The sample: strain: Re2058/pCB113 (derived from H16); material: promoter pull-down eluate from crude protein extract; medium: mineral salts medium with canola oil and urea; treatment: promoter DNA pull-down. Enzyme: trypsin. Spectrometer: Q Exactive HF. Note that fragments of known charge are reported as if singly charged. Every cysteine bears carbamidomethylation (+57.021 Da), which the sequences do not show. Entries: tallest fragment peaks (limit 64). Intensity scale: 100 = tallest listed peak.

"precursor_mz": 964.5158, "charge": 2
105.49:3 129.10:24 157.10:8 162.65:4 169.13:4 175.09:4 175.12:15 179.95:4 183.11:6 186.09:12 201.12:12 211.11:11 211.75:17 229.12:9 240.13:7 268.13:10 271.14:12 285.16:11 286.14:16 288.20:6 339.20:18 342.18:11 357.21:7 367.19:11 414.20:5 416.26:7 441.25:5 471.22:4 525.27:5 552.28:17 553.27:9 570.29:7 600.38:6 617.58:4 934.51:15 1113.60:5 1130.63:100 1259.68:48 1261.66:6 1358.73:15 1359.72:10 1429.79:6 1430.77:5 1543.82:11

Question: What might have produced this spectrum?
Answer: EVGVNAVEPVGNYAIQIR
Match confidence: firm, 99%
Runners-up: none close

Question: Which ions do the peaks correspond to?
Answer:
1130.63  y(10)
1259.68  y(11)
129.10  internal VG-CO
552.28  b(6)-H2O
286.14  b(3)
175.12  y(1)
934.51  y(8)
1358.73  y(12)
271.14  internal GVN
186.09  internal NA
201.12  a(2)
285.16  internal VNA
367.19  b(4)-H2O
211.11  b(2)-H2O
342.18  internal GVNA
1543.82  y(14)
268.13  b(3)-H2O
229.12  b(2)
157.10  internal VG
416.26  y(3)
570.29  b(6)
1429.79  y(13)
288.20  y(2)
600.38  y(5)
1113.60  y(10)-NH3
414.20  internal NAVE

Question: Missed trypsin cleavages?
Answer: Missed sites: 0.

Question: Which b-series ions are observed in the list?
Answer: b2, b3 and b6.

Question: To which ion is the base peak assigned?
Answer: m/z 1130.63: y(10), the last 10 residues (PVGNYAIQIR), charge 1+.

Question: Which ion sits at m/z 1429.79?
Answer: m/z 1429.79 is due to y(13), that is, the last 13 residues (AVEPVGNYAIQIR), charge 1+.